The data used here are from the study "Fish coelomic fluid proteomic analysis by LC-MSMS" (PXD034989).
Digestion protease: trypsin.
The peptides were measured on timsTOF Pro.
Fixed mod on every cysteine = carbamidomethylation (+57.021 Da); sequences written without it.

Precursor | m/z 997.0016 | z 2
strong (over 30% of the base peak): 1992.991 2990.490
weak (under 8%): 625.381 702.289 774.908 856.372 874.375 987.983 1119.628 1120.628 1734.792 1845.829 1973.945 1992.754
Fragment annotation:
* 625.381 = y5+
* 1119.628 = y10+
* 774.908 = y14++
* 702.289 = b6+
* 874.375 = b8+ +TA
* 856.372 = b8-H2O+
* 987.983 = p-H2O++
* 1992.991 = p+
* 1120.628 = y10+ M+1
Possible identities: {"SLEDQETAPNPSVHLSLR": "60%", "another sequence or form": "40%"}
Neutral mass: 1991.989 Da